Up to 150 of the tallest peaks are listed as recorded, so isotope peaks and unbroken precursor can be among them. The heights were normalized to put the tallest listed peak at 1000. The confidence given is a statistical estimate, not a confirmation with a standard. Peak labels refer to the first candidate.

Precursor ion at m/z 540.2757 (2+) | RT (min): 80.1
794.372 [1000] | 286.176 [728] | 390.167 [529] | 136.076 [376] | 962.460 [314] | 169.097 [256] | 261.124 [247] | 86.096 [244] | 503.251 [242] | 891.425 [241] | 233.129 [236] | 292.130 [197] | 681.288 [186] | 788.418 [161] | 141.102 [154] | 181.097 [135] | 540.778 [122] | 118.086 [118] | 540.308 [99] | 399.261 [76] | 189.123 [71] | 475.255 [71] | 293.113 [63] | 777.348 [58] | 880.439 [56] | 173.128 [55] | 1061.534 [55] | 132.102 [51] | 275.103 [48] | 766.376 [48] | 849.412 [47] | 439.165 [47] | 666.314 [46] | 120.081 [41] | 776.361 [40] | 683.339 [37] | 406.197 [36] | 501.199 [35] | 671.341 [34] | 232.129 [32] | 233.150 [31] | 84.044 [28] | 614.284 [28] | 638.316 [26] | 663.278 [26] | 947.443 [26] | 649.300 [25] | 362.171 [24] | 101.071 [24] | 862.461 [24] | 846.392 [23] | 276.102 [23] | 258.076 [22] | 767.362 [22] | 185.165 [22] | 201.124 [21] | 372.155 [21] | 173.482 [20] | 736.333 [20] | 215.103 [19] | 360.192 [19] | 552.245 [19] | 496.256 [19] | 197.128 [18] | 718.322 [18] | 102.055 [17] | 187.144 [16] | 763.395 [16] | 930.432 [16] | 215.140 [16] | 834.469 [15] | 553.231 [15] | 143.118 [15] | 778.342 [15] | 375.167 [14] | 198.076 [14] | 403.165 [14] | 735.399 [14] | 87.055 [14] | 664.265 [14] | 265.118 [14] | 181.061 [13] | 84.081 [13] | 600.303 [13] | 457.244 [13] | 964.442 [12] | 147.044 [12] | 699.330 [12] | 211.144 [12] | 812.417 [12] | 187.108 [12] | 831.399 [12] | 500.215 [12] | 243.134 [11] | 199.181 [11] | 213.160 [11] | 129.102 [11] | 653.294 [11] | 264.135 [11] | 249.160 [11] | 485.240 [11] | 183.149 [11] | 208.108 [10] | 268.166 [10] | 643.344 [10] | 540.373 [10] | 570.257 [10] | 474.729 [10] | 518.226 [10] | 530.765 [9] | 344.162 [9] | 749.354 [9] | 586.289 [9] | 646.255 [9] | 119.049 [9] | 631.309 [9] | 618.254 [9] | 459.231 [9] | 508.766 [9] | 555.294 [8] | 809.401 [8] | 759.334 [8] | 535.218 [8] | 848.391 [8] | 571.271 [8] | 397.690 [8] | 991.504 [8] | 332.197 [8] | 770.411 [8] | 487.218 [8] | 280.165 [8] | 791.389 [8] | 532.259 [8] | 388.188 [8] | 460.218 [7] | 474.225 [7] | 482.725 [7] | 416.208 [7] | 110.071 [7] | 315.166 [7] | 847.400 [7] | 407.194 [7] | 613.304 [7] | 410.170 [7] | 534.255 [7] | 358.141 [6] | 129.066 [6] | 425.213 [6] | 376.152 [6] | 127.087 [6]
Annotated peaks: 84.04 is immonium E-H2O | 86.10 is immonium L/I | 101.07 is immonium Q | 102.06 is immonium E | 118.09 is y1 | 136.08 is immonium Y | 141.10 is int PA-CO | 169.10 is int PA | 183.15 is int IP-CO | 189.12 is y2 | 211.14 is int IP | 215.14 is int EI-CO | 233.13 is int PY-CO | 243.13 is int EI | 261.12 is int PY | 264.14 is a2 | 265.12 is int YE-CO | 268.17 is y3-H2O | 275.10 is b2-NH3 | 286.18 is y3 | 292.13 is b2 | 293.11 is int YE | 372.16 is b3-NH3 | 388.19 is int YEI-H2O | 390.17 is int PYE | 399.26 is y4 | 406.20 is int YEI | 503.25 is int PYEI | 518.23 is int QPYE | 535.22 is b4-NH3 | 552.25 is b4 | 600.30 is int PYEIP | 653.29 is a5 | 663.28 is b5-H2O | 664.27 is b5-NH3 | 671.34 is int PYEIPA | 681.29 is b5 | 766.38 is a6 | 770.41 is y7-H2O | 776.36 is b6-H2O | 777.35 is b6-NH3 | 788.42 is y7 | 794.37 is b6 | 891.43 is b7 | 962.46 is b8
Match: YQPYEIPAV - 0.99
Molecular formula: C52H74N10O15
Calculated monoisotopic mass: 1078.5335 Da
Precursor mass error: +3.1 ppm
Backbone bonds with an ion: 6 of 8
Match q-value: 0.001
Protein: Macrophage immunometabolism regulator (MACIR, Q96GV9)
Neutral mass: 1078.537 Da

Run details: The sample material stems from Homo sapiens. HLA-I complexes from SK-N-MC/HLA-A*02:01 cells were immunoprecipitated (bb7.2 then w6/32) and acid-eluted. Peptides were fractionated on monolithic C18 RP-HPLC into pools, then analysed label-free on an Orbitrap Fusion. Conditions of this sample: run type: fraction series; strain: SK-N-MC expressing HLA-A*02:01; material: cells; health: Ewing sarcoma; treatment: untreated; extract: HLA class I peptides (bb7.2 immunoprecipitation); fraction: 2. These are peptides measured without any protease digest. Measurements were performed with Orbitrap Fusion as the instrument.